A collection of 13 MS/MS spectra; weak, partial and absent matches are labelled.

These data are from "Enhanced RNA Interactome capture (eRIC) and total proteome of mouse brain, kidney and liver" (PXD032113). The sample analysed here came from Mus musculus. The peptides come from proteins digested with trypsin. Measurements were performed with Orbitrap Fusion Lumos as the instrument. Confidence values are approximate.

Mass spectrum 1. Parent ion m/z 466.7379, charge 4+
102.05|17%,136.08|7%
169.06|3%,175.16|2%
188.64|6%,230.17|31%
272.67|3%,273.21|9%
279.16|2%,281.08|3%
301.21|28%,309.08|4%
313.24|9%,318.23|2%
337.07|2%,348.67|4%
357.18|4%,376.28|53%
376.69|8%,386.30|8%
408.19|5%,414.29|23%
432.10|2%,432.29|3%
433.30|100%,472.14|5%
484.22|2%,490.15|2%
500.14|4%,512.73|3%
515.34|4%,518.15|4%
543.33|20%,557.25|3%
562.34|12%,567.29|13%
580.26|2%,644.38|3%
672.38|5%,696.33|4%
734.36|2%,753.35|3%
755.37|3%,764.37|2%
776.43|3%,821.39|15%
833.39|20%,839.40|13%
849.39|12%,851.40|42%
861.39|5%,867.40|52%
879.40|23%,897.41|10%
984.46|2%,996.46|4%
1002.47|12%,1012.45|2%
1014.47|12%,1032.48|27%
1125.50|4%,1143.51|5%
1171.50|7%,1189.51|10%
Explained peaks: y1 +K(+229.16) 376.28; y1++ 188.64; y2 +G 433.30; y3 +E 562.34; b1 +(+229.16)-A 301.21; b2 +L 414.29; b3 +E 543.33; b4 +E(+23.96) 696.33; b6 +SN 897.41; b8 +YE 1189.51; y3-H2O++ 272.67; b6-H2O 879.40; b8-H2O 1171.50; a1 273.21; a2 386.30; a3 515.34; int. E(+23.96)SNY 518.15; E immonium 102.05; Y immonium 136.08; cleaved tag 230.17
Assignment: (+229.16)-ALEESNYELEGK(+229.16) plus an aluminium ion in place of three protons (+23.958 Da), site not determined
Chance of being right: 90%
Could also be: none
Measured neutral mass: 1862.922 Da

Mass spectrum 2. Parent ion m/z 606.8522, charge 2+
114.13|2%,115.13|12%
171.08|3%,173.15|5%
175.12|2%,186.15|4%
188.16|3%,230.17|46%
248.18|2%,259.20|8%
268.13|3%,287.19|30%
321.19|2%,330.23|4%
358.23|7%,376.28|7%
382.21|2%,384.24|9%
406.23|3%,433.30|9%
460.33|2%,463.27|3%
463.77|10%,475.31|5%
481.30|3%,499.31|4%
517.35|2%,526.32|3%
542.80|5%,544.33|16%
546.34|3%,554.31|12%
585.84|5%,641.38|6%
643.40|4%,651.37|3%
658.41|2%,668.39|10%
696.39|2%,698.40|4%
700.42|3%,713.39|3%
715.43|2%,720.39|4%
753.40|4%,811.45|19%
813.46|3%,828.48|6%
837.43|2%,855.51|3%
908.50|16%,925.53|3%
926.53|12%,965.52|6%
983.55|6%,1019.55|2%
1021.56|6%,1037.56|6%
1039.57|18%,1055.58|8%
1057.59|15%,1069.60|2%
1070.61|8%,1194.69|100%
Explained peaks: y1 +K(+229.16) 376.28; y2 +G 433.30; y3 +P(+15.99) 546.34; y7++ 463.77; b1 +(+229.16)-G 287.19; b2 +P 384.24; b4 +P(+15.99)G 554.31; b7 +P(+15.99)P(+15.99)G 837.43; y4-H2O 641.38; a1 259.20; a4 526.32; cleaved tag 230.17
Assignment: (+229.16)-GPP(+15.99)GP(+15.99)P(+15.99)GK(+229.16)
Chance of being right: 55%
Could also be: (+229.16)-GP(+15.99)P(+15.99)GPP(+15.99)GK(+229.16) [15%]
Measured neutral mass: 1211.690 Da

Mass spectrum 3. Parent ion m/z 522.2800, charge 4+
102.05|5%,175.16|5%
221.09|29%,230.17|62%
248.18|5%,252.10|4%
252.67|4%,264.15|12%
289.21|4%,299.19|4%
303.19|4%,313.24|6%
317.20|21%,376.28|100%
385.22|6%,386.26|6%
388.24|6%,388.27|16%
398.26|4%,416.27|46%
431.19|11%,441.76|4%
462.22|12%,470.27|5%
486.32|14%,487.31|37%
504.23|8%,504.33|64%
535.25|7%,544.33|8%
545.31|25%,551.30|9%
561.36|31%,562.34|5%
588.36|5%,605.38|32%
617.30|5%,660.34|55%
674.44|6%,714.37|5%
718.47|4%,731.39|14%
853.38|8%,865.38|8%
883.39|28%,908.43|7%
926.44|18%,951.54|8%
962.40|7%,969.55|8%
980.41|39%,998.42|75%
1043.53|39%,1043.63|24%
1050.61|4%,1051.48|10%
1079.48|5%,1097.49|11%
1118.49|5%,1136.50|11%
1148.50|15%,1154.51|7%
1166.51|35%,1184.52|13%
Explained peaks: none
Assignment: none found
Measured neutral mass: 2085.091 Da

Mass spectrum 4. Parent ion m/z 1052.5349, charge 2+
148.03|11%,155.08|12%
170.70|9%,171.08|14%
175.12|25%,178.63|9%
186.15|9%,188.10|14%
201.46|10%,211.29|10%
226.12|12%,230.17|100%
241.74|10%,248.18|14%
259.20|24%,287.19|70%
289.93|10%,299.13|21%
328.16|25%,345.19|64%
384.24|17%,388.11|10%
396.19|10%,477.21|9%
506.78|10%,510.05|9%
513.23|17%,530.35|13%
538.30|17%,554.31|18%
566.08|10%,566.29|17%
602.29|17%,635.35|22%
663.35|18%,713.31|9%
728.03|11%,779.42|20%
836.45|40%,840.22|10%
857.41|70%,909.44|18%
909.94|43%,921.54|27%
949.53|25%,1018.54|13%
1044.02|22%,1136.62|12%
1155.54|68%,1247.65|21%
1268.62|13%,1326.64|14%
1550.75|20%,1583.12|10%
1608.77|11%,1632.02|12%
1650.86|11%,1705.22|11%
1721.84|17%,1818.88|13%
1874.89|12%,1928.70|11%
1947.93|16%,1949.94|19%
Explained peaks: y1 +R 175.12; y3 +P(+15.99)G 345.19; y6 +AGE 602.29; y9 +PGT 857.41; y12 +P(+15.99)GQ 1155.54; y13 +L 1268.62; y16 +PQG 1550.75; y19++ +PP(+15.99)G 909.44; b1 +(+229.16)-G 287.19; b2 +P 384.24; b4 +P(+15.99)G 554.31; b6 +PQ 779.42; b7 +G 836.45; b8 +L 949.53; b11 +P(+15.99)GQ 1247.65; y3-NH3 328.16; y11-NH3++ 513.23; a1 259.20; a8 921.54; p-NH3++ 1044.02; int. GP 155.08; int. P(+15.99)G 171.08; int. PQ 226.12; int. P(+15.99)GQ 299.13; int. P(+15.99)GPQ 396.19; int. P(+15.99)GPQGL 566.29; cleaved tag 230.17
Assignment: (+229.16)-GPP(+15.99)GPQGLP(+15.99)GQPGTAGEP(+15.99)GR
Chance of being right: 75%
Could also be: none
Measured neutral mass: 2103.055 Da

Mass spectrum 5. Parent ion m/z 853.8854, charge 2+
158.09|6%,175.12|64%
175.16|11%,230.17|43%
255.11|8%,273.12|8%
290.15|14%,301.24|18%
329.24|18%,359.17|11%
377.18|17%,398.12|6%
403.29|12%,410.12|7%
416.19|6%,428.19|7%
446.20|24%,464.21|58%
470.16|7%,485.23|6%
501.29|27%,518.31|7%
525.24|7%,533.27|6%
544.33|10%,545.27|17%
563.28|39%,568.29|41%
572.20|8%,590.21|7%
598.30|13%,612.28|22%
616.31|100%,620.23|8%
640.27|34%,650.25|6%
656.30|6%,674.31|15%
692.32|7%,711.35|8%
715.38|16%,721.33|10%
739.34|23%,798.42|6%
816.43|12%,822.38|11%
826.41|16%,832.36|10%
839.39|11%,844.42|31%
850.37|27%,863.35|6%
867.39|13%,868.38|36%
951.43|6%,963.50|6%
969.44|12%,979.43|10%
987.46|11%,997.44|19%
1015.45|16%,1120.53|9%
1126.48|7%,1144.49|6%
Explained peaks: y1 +R 175.12; y2 +D 290.15; y3 +S 377.18; y4 +S 464.21; y5 +V 563.28; y6 +E 692.32; y7 +F 839.39; b1 +(+229.16)-V 329.24; b3 +GD 501.29; b4 +D 616.31; b5 +V 715.38; b6 +E(+23.96) 868.38; b7 +F 1015.45; b8 +E 1144.49; y1-NH3 158.09; y2-NH3 273.12; y3-H2O 359.17; y4-H2O 446.20; y5-H2O 545.27; y6-H2O 674.31; b4-H2O 598.30; b6-H2O 850.37; b7-H2O 997.44; b8-H2O 1126.48; a1 301.24; a7 987.46; cleaved tag 230.17
Assignment: (+229.16)-VGDDVEFEVSSDR with an aluminium ion in place of three protons (+23.958 Da); the site is not settled
Chance of being right: 90%
Could also be: none
Measured neutral mass: 1705.756 Da

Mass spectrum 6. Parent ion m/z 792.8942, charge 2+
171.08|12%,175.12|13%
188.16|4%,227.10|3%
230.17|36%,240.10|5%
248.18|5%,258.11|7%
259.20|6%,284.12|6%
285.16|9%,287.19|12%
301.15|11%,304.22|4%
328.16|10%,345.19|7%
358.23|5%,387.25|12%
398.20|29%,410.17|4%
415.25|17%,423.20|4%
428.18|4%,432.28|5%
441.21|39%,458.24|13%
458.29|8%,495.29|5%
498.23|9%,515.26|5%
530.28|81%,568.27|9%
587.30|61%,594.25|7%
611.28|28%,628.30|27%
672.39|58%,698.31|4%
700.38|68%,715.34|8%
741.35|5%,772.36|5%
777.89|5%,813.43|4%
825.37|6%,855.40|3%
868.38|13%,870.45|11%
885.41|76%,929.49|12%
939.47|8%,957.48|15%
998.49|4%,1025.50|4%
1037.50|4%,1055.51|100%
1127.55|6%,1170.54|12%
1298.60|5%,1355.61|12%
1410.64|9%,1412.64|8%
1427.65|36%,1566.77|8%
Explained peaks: y1 +R 175.12; y3 +P(+15.99)G 345.19; y4 +P(+15.99) 458.24; y5 +G 515.26; y6 +P(+15.99) 628.30; y7 +S 715.34; y8 +G 772.36; y9 +P(+15.99) 885.41; y10 +I 998.49; y11 +G 1055.51; y12 +D 1170.54; y13 +Q 1298.60; b1 +(+229.16)-G 287.19; b2 +Q 415.25; b3 +D 530.28; b4 +G 587.30; b5 +I 700.38; b6 +P(+15.99) 813.43; b7 +G 870.45; b8 +S 957.48; b10 +P(+15.99)G 1127.55; y3-NH3 328.16; y4-NH3 441.21; y5-NH3 498.23; y6-NH3 611.28; y7-NH3 698.31; y9-NH3 868.38; y11-H2O 1037.50; b8-H2O 939.47; a1 259.20; a2 387.25; a5 672.39; a8 929.49; int. P(+15.99)G 171.08; int. P(+15.99)P(+15.99) 227.10; int. P(+15.99)GS-H2O 240.10; int. P(+15.99)GS 258.11; int. P(+15.99)GP(+15.99) 284.12; int. P(+15.99)GSP(+15.99)G 428.18; cleaved tag 230.17
Assignment: (+229.16)-GQDGIP(+15.99)GSP(+15.99)GP(+15.99)P(+15.99)GR
Chance of being right: 75%
Could also be: none
Measured neutral mass: 1583.774 Da

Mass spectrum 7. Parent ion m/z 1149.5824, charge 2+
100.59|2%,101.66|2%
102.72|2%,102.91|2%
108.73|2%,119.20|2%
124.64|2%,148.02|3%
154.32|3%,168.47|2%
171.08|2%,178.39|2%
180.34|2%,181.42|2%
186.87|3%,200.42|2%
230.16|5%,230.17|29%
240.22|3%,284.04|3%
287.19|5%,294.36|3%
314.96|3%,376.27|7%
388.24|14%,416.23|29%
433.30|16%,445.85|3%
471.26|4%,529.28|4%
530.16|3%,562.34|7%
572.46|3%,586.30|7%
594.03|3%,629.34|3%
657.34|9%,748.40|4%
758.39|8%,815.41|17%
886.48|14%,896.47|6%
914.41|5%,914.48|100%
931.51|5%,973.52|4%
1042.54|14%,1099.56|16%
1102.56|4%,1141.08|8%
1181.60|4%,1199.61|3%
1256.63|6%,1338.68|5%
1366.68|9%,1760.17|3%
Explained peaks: y1 +K(+229.16) 376.27; y2 +G 433.30; y3 +E 562.34; y5 +GE 748.40; y9 1102.56; y10 +P 1199.61; y11 +G 1256.63; b1 +(+229.16)-G 287.19; b2 +E 416.23; b3 +P(+15.99) 529.28; b4 +G 586.30; b5 +A 657.34; b6 +T 758.39; b7 +G 815.41; b8 +V 914.48; b9 +Q 1042.54; b10 +G 1099.56; b13 +PP(+15.99)G 1366.68; y10-H2O 1181.60; b8-H2O 896.47; a2 388.24; a5 629.34; a8 886.48; a13 1338.68; int. P(+15.99)G 171.08; cleaved tag 230.17
Assignment: (+229.16)-GEP(+15.99)GATGVQGPP(+15.99)GP(+15.99)AGEEGK(+229.16)
Chance of being right: 65%
Could also be: (+229.16)-GEP(+15.99)GATGVQGP(+15.99)P(+15.99)GPAGEEGK(+229.16) [5%]
Measured neutral mass: 2297.150 Da

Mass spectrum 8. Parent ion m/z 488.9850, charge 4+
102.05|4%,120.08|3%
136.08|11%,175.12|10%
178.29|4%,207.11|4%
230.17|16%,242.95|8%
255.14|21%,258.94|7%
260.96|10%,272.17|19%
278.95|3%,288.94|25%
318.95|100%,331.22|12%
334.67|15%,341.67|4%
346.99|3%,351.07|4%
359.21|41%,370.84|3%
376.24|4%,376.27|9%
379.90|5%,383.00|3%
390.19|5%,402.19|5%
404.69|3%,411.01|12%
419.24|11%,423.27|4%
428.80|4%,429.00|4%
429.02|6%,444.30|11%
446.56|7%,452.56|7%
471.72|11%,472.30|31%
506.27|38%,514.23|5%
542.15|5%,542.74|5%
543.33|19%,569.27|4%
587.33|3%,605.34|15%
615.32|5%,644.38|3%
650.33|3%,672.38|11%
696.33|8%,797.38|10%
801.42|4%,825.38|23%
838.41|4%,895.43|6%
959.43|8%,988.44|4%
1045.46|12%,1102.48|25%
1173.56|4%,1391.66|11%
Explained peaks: y1 +R 175.12; y2 +P 272.17; y3 +F 419.24; y4 +S 506.27; y5 +V 605.34; b1 +(+229.16)-E 359.21; b2 +I 472.30; b3 +A 543.33; b4 +E 672.38; b5 +E(+23.96) 825.38; b6 +Y 988.44; b7 +G 1045.46; b8 +G 1102.48; y2-NH3 255.14; y5-H2O 587.33; a1 331.22; a2 444.30; a4 644.38; a5 797.38; E immonium 102.05; F immonium 120.08; Y immonium 136.08; cleaved tag 230.17
Assignment: (+229.16)-EIAEEYGGVM(+15.99)VSFPR and an aluminium ion in place of three protons (+23.958 Da), position not fixed by the fragments
Chance of being right: 90%
Could also be: none
Measured neutral mass: 1951.911 Da

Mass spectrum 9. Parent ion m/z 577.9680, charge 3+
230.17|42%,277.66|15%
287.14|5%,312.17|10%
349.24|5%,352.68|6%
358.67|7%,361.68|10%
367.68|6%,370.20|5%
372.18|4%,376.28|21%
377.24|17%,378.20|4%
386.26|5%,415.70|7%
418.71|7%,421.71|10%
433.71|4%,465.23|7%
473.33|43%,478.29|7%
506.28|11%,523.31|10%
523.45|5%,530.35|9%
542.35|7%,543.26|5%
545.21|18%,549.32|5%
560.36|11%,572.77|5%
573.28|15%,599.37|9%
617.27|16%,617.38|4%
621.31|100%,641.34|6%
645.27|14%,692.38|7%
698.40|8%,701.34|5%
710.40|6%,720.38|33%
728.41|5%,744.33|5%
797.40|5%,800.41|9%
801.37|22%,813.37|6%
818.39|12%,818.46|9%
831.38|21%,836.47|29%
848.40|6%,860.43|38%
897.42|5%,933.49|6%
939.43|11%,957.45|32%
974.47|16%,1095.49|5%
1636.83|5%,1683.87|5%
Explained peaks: y1 +K(+229.16) 376.28; y2 +P 473.33; y3 +S 560.36; b1 +(+229.16)-F 377.24; b2 +E 506.28; b3 +D(+23.96) 645.27; b4 +V 744.33; b6 +VN 957.45; y3-H2O 542.35; b6-H2O 939.43; a1 349.24; a2 478.29; a3 617.27; cleaved tag 230.17
Assignment: (+229.16)-FEDVVNQSSPK(+229.16) plus an aluminium ion in place of three protons (+23.958 Da), site not determined
Chance of being right: 90%
Could also be: none
Measured neutral mass: 1730.882 Da

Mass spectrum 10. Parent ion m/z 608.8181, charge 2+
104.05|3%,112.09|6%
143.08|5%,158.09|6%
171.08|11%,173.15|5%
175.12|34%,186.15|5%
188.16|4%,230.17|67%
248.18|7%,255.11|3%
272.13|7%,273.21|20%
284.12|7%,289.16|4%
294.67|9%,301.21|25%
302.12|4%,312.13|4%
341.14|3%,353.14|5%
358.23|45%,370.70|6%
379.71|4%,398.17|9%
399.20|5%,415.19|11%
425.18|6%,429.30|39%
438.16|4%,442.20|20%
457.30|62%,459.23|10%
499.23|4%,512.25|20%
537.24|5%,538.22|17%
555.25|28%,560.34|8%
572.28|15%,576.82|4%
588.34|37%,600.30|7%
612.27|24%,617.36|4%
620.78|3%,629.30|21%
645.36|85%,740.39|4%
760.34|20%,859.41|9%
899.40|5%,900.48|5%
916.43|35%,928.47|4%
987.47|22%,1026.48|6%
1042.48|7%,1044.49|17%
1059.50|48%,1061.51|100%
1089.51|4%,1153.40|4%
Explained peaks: y1 +R 175.12; y2 +N 289.16; y4 +P(+15.99)G 459.23; y5 +P(+15.99) 572.28; y6 +G 629.30; y7 +M 760.34; y8 +V 859.41; y9 +G 916.43; b1 +(+229.16)-A 301.21; b2 +G 358.23; b3 +V 457.30; b4 +M 588.34; b5 +G 645.36; b8 +P(+15.99)P(+15.99)G 928.47; y1-NH3 158.09; y2-NH3 272.13; y4-NH3 442.20; y5-NH3 555.25; y6-NH3 612.27; y9-NH3 899.40; b6-H2O 740.39; a1 273.21; a3 429.30; a4 560.34; a5 617.36; a8 900.48; p-NH3++ 600.30; int. GP(+15.99)-CO 143.08; int. GP(+15.99) 171.08; int. GP(+15.99)P(+15.99) 284.12; int. MGP(+15.99) 302.12; int. GP(+15.99)P(+15.99)G 341.14; int. P(+15.99)P(+15.99)GN 398.17; M immonium 104.05; R-NH3 immonium 112.09; cleaved tag 230.17
Assignment: (+229.16)-AGVMGP(+15.99)P(+15.99)GNR
Chance of being right: 75%
Could also be: none
Measured neutral mass: 1215.622 Da

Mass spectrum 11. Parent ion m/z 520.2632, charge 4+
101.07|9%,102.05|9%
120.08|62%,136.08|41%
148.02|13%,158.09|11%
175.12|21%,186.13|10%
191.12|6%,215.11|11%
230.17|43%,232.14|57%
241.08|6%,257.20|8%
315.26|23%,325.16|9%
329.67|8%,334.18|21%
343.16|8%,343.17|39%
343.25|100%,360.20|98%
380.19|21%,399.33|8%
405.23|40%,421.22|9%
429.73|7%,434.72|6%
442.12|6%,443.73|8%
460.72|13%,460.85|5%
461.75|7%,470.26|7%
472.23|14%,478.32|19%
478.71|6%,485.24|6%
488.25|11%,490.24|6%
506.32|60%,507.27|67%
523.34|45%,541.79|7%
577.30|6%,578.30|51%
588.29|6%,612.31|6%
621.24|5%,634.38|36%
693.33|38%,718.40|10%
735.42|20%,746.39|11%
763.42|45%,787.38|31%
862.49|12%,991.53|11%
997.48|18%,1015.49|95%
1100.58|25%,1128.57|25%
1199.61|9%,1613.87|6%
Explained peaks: y1 +R 175.12; y2 +G 232.14; y3 +Q 360.20; y4 +F 507.27; y5 +A 578.30; y6 +D 693.33; b1 +(+229.16)-L 343.25; b2 +Y 506.32; b3 +Q 634.38; b4 +E 763.42; b5 +V 862.49; b6 +E(+23.96) 1015.49; b7 +I 1128.57; b8 +A 1199.61; y1-NH3 158.09; y2-NH3 215.11; y3-NH3 343.17; y4-NH3 490.24; b4-NH3 746.39; b6-H2O 997.48; a1 315.26; a2 478.32; a4 735.42; a7 1100.58; Q immonium 101.07; E immonium 102.05; F immonium 120.08; Y immonium 136.08; cleaved tag 230.17
Assignment: (+229.16)-LYQEVEIASVDAFQGR, carrying an aluminium ion in place of three protons (+23.958 Da) at an undetermined site
Chance of being right: 90%
Could also be: none
Measured neutral mass: 2077.024 Da

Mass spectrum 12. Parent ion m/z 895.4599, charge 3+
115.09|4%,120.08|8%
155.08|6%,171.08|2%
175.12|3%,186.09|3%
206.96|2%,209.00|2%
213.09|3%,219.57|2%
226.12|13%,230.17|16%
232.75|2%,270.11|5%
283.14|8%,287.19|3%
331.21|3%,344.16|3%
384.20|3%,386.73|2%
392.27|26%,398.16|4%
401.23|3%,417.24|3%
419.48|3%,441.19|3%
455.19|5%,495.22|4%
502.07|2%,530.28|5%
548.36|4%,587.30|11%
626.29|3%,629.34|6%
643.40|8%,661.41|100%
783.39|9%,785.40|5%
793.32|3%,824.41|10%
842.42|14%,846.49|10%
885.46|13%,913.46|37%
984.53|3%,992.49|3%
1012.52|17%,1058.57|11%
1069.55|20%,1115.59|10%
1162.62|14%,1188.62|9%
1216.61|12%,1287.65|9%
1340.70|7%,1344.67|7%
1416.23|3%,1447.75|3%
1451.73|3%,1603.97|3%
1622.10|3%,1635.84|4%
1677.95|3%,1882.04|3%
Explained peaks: none
Assignment: no confident match
Measured neutral mass: 2683.358 Da

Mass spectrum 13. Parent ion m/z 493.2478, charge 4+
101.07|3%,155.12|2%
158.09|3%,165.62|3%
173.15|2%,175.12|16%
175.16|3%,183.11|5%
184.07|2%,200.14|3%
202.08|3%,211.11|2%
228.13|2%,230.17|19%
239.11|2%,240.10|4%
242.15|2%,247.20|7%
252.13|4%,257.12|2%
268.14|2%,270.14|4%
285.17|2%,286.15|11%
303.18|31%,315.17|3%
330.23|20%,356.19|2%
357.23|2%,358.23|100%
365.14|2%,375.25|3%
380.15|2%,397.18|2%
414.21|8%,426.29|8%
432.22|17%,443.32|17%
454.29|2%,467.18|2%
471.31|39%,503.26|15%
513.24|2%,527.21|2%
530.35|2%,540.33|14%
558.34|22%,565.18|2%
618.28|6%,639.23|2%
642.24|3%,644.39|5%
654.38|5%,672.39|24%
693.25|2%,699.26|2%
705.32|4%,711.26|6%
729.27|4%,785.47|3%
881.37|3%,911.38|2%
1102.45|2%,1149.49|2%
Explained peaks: y1 +R 175.12; y2 +Q 303.18; y3 +E 432.22; y4 +A 503.26; y4++ 252.13; y5 +D(+23.96) 642.24; y6 +S 729.27; y6++ 365.14; b1 +(+229.16)-Q 358.23; b2 +I 471.31; b3 +S 558.34; b4 +N 672.39; b5 +L 785.47; y1-NH3 158.09; y2-H2O 285.17; y2-NH3 286.15; y3-H2O 414.21; y6-H2O 711.26; y8-H2O 911.38; b2-NH3 454.29; b3-H2O 540.33; b4-H2O 654.38; a1 330.23; a2 443.32; a3 530.35; a4 644.39; int. SN-H2O 184.07; int. NL-CO 200.14; int. SN 202.08; int. NL 228.13; int. LQ 242.15; int. QQ 257.12; int. ISN 315.17; int. NLQ 356.19; Q immonium 101.07; cleaved tag 230.17
Assignment: (+229.16)-QISNLQQSISDAEQR, carrying an aluminium ion in place of three protons (+23.958 Da) at an undetermined site
Chance of being right: 90%
Could also be: none
Measured neutral mass: 1968.962 Da